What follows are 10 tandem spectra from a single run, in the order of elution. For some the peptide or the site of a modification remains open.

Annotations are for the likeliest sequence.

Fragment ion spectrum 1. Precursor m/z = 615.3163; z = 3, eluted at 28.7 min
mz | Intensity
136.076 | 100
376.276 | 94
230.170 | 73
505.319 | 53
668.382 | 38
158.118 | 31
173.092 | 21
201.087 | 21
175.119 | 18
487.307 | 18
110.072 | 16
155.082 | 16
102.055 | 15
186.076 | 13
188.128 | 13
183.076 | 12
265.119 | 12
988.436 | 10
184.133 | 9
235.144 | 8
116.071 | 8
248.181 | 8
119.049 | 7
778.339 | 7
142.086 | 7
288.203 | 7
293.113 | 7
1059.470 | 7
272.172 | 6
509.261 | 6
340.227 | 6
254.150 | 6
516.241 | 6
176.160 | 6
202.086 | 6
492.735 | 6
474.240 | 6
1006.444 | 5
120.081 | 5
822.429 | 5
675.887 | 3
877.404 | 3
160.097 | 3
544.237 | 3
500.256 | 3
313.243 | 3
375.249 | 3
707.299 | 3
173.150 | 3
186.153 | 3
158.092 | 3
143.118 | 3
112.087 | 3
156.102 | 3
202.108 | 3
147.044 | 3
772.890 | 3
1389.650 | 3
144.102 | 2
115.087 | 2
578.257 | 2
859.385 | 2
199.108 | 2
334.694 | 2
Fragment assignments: y1 +K(+229.16) = 376.28, y2 +E = 505.32, y3 +Y = 668.38, y3²⁺ = 334.69, y10²⁺ = 772.89, y11²⁺ +V = 822.43, b2 +EA = 201.09, b7 = 877.40, b8 +E = 1006.44, y2-H2O = 487.31, b2-H2O = 183.08, b8-H2O = 988.44, b9-H2O = 1059.47, a1 = 102.06, a2 = 173.09, int(YE-CO) = 265.12, int(YE) = 293.11, int(EREE) = 544.24, int(YERE) = 578.26, immonium R-NH3 = 112.09, immonium Y = 136.08, cleaved tag = 230.17
Top hit: EAVYEREEAVYEK(+229.16) - high, 99%
Mods: a TMT 6/10/11-plex tag on K13; Precursor error: +3.7 ppm; Cleavages seen: 7 of 12; Observed mass: 1842.927 Da

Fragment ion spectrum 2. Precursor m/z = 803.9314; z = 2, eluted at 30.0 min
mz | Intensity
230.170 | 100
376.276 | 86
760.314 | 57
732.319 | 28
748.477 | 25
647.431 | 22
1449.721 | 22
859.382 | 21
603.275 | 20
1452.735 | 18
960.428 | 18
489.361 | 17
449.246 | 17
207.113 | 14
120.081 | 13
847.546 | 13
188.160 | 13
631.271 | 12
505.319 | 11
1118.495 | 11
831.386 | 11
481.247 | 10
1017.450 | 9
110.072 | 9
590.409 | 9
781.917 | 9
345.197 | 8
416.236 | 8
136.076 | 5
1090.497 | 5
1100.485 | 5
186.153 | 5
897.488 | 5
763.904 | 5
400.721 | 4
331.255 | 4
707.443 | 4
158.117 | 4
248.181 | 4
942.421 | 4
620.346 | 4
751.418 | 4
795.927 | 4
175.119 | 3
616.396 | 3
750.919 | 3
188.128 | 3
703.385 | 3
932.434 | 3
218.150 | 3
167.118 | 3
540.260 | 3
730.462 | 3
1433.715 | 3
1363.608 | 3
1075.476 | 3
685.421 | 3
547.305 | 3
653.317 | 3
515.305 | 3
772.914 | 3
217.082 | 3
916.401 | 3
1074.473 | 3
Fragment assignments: y1 +K(+229.16) = 376.28, y2 +I = 489.36, y3 +T = 590.41, y4 +G = 647.43, y5 +T = 748.48, y6 +V = 847.55, b4 = 631.27, b5 +E = 760.31, b6 +V = 859.38, b7 +T = 960.43, b8 +G = 1017.45, b9 +T = 1118.50, y5-H2O = 730.46, b7-H2O = 942.42, b9-H2O = 1100.49, a4 = 603.28, a5 = 732.32, a6 = 831.39, a7 = 932.43, a9 = 1090.50, cleaved tag = 230.17
Top hit: (+229.16)-GD(-18.01)SC(+57.02)EVTGTIK(+229.16) - medium, 70%; alternatively (+229.16)-GDS(-18.01)C(+57.02)EVTGTIK(+229.16) - very low, 15%
Observed mass: 1605.848 Da

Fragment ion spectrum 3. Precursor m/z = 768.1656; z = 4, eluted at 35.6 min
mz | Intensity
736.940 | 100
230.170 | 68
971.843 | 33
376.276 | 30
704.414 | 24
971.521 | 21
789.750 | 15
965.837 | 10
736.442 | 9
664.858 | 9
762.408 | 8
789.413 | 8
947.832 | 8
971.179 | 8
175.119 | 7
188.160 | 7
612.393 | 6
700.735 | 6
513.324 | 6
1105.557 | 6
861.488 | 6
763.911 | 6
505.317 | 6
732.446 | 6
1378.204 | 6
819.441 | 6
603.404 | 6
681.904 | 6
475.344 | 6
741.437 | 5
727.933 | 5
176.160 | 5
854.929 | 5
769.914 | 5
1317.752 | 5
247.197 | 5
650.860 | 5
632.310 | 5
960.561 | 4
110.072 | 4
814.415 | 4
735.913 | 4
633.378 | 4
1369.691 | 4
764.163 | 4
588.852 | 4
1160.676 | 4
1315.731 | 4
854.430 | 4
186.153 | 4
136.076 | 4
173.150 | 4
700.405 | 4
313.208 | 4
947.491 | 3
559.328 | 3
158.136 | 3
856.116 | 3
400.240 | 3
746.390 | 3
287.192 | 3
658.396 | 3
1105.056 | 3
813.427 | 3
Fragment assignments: y1 +K(+229.16) = 376.28, y2 +E = 505.32, y3 +Q = 633.38, y4 +A = 704.41, y5 +D = 819.44, y6²⁺ +K(+229.16) = 588.85, y8²⁺ +SV = 681.90, y12³⁺ = 700.41, b1 +(+229.16)-G = 287.19, b4 +TED = 632.31, b8²⁺ = 664.86, b9²⁺ +Y = 746.39, b11²⁺ +SE = 854.43, b15³⁺ = 789.41, p-NH3⁴⁺ = 763.91, immonium Y = 136.08, cleaved tag = 230.17, y12³⁺ isotope = 700.74, p-NH3⁴⁺ isotope = 764.16, b15³⁺ isotope = 789.75, b11²⁺ isotope = 854.93
Top hit: (+229.16)-GTEDEVE(-18.01)K(+229.16)YSESVK(+229.16)DAQEK(+229.16) - very low, 35%; alternatively (+229.16)-GTEDE(-18.01)VEK(+229.16)YSESVK(+229.16)DAQEK(+229.16) - very low, 30%; alternatively (+229.16)-GTED(-18.01)EVEK(+229.16)YSESVK(+229.16)DAQEK(+229.16) - very low, 10%
Observed mass: 3068.633 Da

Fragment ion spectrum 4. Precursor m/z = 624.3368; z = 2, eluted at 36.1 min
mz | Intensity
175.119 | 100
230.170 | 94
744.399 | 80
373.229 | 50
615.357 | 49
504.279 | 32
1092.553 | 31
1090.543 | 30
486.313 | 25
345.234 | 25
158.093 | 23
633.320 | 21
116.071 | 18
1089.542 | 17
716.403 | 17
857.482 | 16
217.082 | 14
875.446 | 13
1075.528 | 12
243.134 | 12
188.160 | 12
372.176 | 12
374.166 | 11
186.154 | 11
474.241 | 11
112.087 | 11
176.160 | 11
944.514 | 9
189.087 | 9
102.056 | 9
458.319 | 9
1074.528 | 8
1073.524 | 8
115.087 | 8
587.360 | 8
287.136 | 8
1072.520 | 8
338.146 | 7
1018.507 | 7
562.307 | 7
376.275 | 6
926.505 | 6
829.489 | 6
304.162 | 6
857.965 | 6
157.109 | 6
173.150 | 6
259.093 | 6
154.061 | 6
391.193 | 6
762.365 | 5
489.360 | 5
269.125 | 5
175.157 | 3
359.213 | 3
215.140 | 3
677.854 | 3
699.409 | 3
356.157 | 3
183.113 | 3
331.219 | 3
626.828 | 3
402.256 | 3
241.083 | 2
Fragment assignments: y1 +R = 175.12, y2 +E = 304.16, y3 +S = 391.19, y4 +I = 504.28, y5 +E = 633.32, y6 +E = 762.37, y7 +L = 875.45, b1 +(+229.16)-E(+14.02) = 373.23, b2 +L = 486.31, b3 +E = 615.36, b4 +E = 744.40, b5 +I = 857.48, b6 +S = 944.51, y1-H2O = 157.11, y1-NH3 = 158.09, y2-NH3 = 287.14, y3-NH3 = 374.17, b6-H2O = 926.51, a1 = 345.23, a2 = 458.32, a3 = 587.36, a4 = 716.40, a5 = 829.49, int(SE-CO) = 189.09, int(LE-CO) = 215.14, int(SE) = 217.08, int(EE-H2O) = 241.08, int(LE) = 243.13, int(EE) = 259.09, int(LEE) = 372.18, immonium E = 102.06, immonium R-NH3 = 112.09, cleaved tag = 230.17
Top hit: (+229.16)-E(+14.02)LEEISER - low, 45%; alternatively (+229.16)-E(+14.02)LEELSER - low, 45%
Observed mass: 1246.659 Da

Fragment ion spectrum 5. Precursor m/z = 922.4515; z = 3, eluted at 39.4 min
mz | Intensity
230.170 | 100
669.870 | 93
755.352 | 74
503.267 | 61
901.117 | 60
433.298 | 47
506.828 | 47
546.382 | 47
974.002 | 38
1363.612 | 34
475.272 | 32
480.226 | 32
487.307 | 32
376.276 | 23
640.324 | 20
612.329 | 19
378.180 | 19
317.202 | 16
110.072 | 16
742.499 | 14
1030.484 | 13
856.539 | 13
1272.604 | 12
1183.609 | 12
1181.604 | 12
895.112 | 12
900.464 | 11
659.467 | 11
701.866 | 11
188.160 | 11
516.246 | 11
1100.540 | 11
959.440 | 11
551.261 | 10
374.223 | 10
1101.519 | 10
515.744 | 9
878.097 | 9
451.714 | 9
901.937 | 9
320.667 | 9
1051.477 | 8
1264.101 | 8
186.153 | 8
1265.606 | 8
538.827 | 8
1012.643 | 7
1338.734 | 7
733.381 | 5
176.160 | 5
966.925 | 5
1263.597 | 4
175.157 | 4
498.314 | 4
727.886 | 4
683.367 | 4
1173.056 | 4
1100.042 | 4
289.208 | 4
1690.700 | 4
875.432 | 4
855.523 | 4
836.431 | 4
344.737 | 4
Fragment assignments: y1 +K(+229.16) = 376.28, y2 +G = 433.30, y3 +L = 546.38, y4 +I = 659.47, y7²⁺ +RNM(+15.99) = 538.83, y11²⁺ = 701.87, b1 +(+229.16)-S = 317.20, b2 +G = 374.22, b3 +E = 503.27, b4 +H = 640.32, b4²⁺ = 320.67, b5 +D = 755.35, b5²⁺ = 378.18, b6²⁺ +F = 451.71, b7 +G = 959.44, b7²⁺ = 480.23, b8 +A = 1030.48, b8²⁺ = 515.74, b9 +A = 1101.52, b9²⁺ = 551.26, b11 +FD = 1363.61, y5-CH4SO = 742.50, y7-CH4SO = 1012.64, y7-CH4SO²⁺ = 506.83, y11-CH4SO = 1338.73, y11-CH4SO²⁺ = 669.87, a1 = 289.21, a3 = 475.27, a4 = 612.33, p-CH4SO³⁺ = 901.12, immonium H = 110.07, cleaved tag = 230.17, b8²⁺ isotope = 516.25
Top hit: (+229.16)-SGEHDFGAAFDGD(-18.01)GDRNM(+15.99)ILGK(+229.16) - low, 45%; alternatively (+229.16)-SGEHDFGAAFDGDGD(-18.01)RNM(+15.99)ILGK(+229.16) - low, 45%
Observed mass: 2764.333 Da

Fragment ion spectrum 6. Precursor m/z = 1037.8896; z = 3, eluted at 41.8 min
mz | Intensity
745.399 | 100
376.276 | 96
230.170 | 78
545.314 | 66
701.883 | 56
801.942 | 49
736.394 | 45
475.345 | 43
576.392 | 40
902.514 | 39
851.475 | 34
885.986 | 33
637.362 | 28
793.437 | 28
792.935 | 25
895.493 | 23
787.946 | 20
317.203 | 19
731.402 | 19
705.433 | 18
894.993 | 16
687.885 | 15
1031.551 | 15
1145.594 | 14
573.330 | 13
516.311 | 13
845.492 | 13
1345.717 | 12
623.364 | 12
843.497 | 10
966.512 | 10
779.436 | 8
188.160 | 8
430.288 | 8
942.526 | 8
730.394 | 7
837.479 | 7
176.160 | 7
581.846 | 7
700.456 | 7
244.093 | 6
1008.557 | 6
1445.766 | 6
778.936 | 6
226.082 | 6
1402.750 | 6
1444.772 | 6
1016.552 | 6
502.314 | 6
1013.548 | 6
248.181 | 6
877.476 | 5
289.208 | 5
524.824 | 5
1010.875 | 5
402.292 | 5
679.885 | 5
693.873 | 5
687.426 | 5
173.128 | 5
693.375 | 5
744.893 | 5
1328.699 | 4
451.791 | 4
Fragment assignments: y1 +K(+229.16) = 376.28, y2 +V = 475.35, y3 +T = 576.39, y4 +E = 705.43, y7 +GGM(+15.99) = 966.51, b1 +(+229.16)-S = 317.20, b2 +L = 430.29, b3 +D = 545.31, b4²⁺ +K(+229.16) = 451.79, b5²⁺ +E = 516.31, b6²⁺ +N = 573.33, b7²⁺ +Q = 637.36, b8 +E = 1402.75, b8²⁺ = 701.88, b9²⁺ +S = 745.40, b10²⁺ +L = 801.94, b11²⁺ +V = 851.48, b12²⁺ +S = 894.99, b14²⁺ +LN = 1008.56, y4-H2O = 687.43, y6-CH4SO = 845.49, y7-CH4SO = 902.51, y9-CH4SO = 1145.59, y11-CH4SO = 1345.72, b8-NH3²⁺ = 693.38, b9-H2O²⁺ = 736.39, b10-H2O²⁺ = 792.94, b12-H2O²⁺ = 885.99, b13-H2O²⁺ = 942.53, a1 = 289.21, a2 = 402.29, p-H2O³⁺ = 1031.55, int(EN-H2O) = 226.08, int(EN) = 244.09, cleaved tag = 230.17, b8-NH3²⁺ isotope = 693.87, b10-H2O²⁺ isotope = 793.44, b12²⁺ isotope = 895.49
Top hit: (+229.16)-SLDK(+229.16)ENQESLVSLNEGGM(+15.99)ETVK(+229.16) at M+1 - high, 99%
Mods: a TMT 6/10/11-plex tag on the N-terminus, a TMT 6/10/11-plex tag on K4, oxidation on M18 and a TMT 6/10/11-plex tag on K22; Cleavages seen: 18 of 21; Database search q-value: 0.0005; Observed mass: 3110.647 Da (M+1 peak)

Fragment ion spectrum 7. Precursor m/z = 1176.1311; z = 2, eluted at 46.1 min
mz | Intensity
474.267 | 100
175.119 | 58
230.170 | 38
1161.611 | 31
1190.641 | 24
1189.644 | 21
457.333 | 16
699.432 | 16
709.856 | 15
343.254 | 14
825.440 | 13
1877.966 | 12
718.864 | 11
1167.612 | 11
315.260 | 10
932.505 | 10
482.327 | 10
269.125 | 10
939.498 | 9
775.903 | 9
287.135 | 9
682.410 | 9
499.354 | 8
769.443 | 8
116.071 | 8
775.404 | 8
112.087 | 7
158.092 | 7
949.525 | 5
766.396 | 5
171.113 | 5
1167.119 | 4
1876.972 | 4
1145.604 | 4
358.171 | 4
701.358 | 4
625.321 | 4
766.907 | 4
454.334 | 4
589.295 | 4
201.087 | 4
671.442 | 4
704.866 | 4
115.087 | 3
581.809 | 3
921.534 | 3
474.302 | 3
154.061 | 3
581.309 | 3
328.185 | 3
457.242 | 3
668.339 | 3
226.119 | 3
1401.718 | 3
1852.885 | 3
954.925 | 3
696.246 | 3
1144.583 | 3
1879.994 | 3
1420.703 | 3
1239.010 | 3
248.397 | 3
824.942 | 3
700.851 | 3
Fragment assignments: y1 +R = 175.12, y4 +VAE = 474.27, y5 +D = 589.30, y11 = 1189.64, y13 +PD = 1401.72, y13²⁺ = 701.36, b1 +(+229.16)-I = 343.25, b2 +R = 499.35, b4 +AE = 699.43, b6 +SY = 949.53, b8 +PD = 1161.61, b10²⁺ +SS = 668.34, b11²⁺ +T = 718.86, b12²⁺ +L = 775.40, b13²⁺ +V = 824.94, b15 +ID = 1876.97, y1-NH3 = 158.09, y2-NH3 = 287.14, y3-NH3 = 358.17, y4-NH3 = 457.24, b2-NH3 = 482.33, b4-NH3 = 682.41, b5-NH3 = 769.44, b6-NH3 = 932.51, b8-NH3 = 1144.58, b11-H2O²⁺ = 709.86, b12-H2O²⁺ = 766.40, a1 = 315.26, a4 = 671.44, a6 = 921.53, p-NH3²⁺ = 1167.12, int(VA) = 171.11, int(AE) = 201.09, int(VID) = 328.19, immonium R-NH3 = 112.09, cleaved tag = 230.17, b12²⁺ isotope = 775.90, b13²⁺ isotope = 825.44, p-NH3²⁺ isotope = 1167.61, y11 isotope = 1190.64, b15 isotope = 1877.97
Top hit: (+229.16)-IRAESYPDSSTLVIDVAER at M+1 - high, 99%
Mods: a TMT 6/10/11-plex tag on the N-terminus; Cleavages seen: 12 of 18; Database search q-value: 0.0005; Observed mass: 2350.248 Da (M+1 peak)

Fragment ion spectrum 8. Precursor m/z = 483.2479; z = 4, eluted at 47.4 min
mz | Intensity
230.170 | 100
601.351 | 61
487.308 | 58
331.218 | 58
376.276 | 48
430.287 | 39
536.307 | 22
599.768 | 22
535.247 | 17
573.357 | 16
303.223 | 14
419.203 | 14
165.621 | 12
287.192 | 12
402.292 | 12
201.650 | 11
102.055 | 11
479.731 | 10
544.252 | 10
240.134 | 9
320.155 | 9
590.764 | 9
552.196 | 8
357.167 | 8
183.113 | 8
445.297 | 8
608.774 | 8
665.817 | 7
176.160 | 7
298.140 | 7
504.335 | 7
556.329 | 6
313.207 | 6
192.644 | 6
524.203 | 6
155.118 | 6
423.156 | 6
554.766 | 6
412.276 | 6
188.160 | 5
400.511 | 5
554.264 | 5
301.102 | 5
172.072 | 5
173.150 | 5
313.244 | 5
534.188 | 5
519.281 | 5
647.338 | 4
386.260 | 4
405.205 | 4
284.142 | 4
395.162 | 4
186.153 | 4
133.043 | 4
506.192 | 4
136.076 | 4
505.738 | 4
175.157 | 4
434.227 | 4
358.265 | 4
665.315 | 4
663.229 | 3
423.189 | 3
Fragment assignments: y1 +K(+229.16) = 376.28, y2 +C(+57.02) = 536.31, y5²⁺ +AAE(+37.95) = 423.19, y6²⁺ +L = 479.73, y7²⁺ +E = 544.25, y8²⁺ +E = 608.77, y9²⁺ +I = 665.32, b1 +(+229.16)-T = 331.22, b2 +V = 430.29, b3 +G = 487.31, b4 +N = 601.35, y1-H2O = 358.27, y2-NH3 = 519.28, y7-H2O²⁺ = 535.25, y8-H2O²⁺ = 599.77, b2-H2O = 412.28, a1 = 303.22, a2 = 402.29, a4 = 573.36, int(GN) = 172.07, int(LAAE(+37.95)) = 423.16, immonium E = 102.06, immonium C(cam) = 133.04, cleaved tag = 230.17
Top hit: (+229.16)-TVGNIEELAAEC(+57.02)K(+229.16), carrying a calcium ion in place of two protons (+37.947 Da) at an undetermined site - fairly high, 90%
Observed mass: 1928.962 Da

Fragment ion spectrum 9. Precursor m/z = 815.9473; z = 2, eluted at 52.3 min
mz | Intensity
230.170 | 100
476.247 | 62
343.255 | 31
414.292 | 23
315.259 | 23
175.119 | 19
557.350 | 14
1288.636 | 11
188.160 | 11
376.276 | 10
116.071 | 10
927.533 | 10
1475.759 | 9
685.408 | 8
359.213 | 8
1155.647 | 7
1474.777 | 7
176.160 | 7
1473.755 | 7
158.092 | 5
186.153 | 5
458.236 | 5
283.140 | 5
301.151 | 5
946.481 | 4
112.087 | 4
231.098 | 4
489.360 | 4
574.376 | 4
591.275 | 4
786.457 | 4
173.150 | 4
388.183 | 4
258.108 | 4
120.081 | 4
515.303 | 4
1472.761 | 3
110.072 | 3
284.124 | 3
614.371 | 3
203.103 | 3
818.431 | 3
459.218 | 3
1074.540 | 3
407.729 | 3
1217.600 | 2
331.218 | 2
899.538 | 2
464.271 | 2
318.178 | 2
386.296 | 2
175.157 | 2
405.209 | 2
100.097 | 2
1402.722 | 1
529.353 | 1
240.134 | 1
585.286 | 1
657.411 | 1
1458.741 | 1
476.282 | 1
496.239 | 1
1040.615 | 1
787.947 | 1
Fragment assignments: y1 +R = 175.12, y2 +E(+14.02) = 318.18, y3 +S = 405.21, y4 +A = 476.25, y5 +D = 591.28, y8 +ELL = 946.48, y9 +Q = 1074.54, y10 +E(+14.02) = 1217.60, y11 +A = 1288.64, b1 +(+229.16)-I = 343.26, b2 +A = 414.29, b3 +E(+14.02) = 557.35, b4 +Q = 685.41, b6 +EL = 927.53, b7 +L = 1040.62, b8 +D = 1155.65, y1-NH3 = 158.09, y2-NH3 = 301.15, y3-NH3 = 388.18, y4-H2O = 458.24, y4-NH3 = 459.22, a1 = 315.26, a2 = 386.30, a3 = 529.35, a4 = 657.41, a6 = 899.54, int(SE(+14.02)-CO) = 203.10, int(SE(+14.02)) = 231.10, int(QE) = 258.11, immonium R-NH3 = 112.09, cleaved tag = 230.17
Top hit: (+229.16)-IAE(+14.02)QELLDASE(+14.02)R - fairly high, 90%
Mods: a TMT 6/10/11-plex tag on the N-terminus, methylation on E3 and methylation on E11; Precursor error: +1.5 ppm; Cleavages seen: 10 of 11; Observed mass: 1629.880 Da

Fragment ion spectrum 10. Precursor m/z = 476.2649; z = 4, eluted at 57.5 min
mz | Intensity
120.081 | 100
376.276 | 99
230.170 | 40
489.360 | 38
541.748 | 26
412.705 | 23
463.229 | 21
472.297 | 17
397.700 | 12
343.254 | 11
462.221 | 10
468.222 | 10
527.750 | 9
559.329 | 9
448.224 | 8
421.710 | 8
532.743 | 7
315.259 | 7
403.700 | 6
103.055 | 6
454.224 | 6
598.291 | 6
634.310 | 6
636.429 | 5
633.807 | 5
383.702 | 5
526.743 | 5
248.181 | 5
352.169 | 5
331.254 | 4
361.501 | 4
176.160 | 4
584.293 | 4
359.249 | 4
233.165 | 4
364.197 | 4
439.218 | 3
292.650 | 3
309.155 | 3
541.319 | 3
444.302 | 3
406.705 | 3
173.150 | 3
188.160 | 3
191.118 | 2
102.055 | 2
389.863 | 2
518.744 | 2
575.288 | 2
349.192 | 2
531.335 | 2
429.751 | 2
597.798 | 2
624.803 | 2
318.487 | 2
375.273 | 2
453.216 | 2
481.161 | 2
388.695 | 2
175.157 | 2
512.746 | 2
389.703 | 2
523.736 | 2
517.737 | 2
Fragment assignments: y1 +K(+229.16) = 376.28, y2 +L = 489.36, y3 +F = 636.43, b1 +(+229.16)-I = 343.25, b2 +E = 472.30, b3 +S = 559.33, y1-NH3 = 359.25, b3-H2O = 541.32, a1 = 315.26, a2 = 444.30, a3 = 531.34, int(E(+37.95)EIA) = 481.16, immonium E = 102.06, immonium F = 120.08, cleaved tag = 230.17
Top hit: (+229.16)-IESLNEEIAFLK(+229.16) plus a calcium ion in place of two protons (+37.947 Da), site not determined - fairly high, 90%
Observed mass: 1901.030 Da

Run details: Species of origin: Mus musculus. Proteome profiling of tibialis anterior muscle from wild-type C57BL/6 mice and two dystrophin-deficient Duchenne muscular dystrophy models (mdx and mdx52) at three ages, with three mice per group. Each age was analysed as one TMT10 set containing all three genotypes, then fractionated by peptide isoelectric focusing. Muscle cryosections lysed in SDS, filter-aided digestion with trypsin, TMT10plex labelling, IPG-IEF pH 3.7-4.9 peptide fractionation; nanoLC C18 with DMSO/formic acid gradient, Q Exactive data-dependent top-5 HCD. Sample conditions: strain: C57BL/6 background; material: tibialis anterior muscle; health: mixed: healthy and Duchenne muscular dystrophy models; time: 80 weeks of age; multiplexed genotypes: wild type, mdx, mdx52 (3 mice each); fraction: IEF fraction 35. Enzyme used for proteolysis: trypsin. Run on Q Exactive, fragmented with HCD.